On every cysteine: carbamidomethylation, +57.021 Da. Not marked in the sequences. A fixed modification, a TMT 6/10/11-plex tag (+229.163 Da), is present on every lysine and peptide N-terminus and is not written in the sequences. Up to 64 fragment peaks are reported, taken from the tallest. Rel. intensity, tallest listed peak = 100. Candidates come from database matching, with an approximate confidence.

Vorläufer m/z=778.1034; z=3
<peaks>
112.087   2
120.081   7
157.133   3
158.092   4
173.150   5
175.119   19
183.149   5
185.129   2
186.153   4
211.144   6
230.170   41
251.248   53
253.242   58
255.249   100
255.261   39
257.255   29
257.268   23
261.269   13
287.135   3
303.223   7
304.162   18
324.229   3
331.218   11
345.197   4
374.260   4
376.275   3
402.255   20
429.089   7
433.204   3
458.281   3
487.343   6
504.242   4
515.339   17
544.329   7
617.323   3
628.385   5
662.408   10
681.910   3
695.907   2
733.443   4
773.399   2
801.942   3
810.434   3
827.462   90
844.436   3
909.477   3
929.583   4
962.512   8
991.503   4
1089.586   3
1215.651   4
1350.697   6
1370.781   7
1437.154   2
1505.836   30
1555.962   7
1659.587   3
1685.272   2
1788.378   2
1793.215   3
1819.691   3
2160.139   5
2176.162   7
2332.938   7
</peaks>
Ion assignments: {"Imm-R-NH3": 112.087, "Imm-F": 120.081, "y1-NH3": 158.092, "y1": 175.119, "tag ion": 230.170, "y2-NH3": 287.135, "a1": 303.223, "y2": 304.162, "int. PIL": 324.229, "b1": 331.218, "a2": 374.260, "b2": 402.255, "y3": 433.204, "a3": 487.343, "y4": 504.242, "b3": 515.339, "int. DAK": 544.329, "y5": 617.323, "b4": 662.408, "b9^2+": 695.907, "b5": 733.443, "b11^2+": 801.942, "y7-NH3": 810.434, "y7": 827.462, "y14^2+": 909.477, "b7": 962.512, "y10": 1370.781, "b10": 1505.836}
Possible identities: {"TAIFANDAKDPILAEER": 0.99}
Modified residues: only the fixed ones; Formula: C98[13C]8H172N24[15N]2O32; Calculated monoisotopic mass: 2331.2840 Da; Precursor error: +1.9 ppm; Intensity explained: 44%; Cleavages seen: 14 of 16; From protein: Eukaryotic translation initiation factor 3 subunit B (EIF3B, A0A3Q2FXZ0); Species: Cyprinodon variegatus; Measured neutral mass: 2331.288 Da; Stretches of unproven order: N6-D7, A8-K9

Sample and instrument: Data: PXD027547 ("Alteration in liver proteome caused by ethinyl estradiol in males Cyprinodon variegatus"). The sample comes from Cyprinodon variegatus. Conditions of this sample: run type: fraction series; material: liver; sex: male; TMT mix: 5 ethinyl estradiol 100 ng/L pools and 5 solvent control (DMSO) pools; time: 7 days exposure. Protease used: trypsin. The instrument used was LTQ Orbitrap Elite.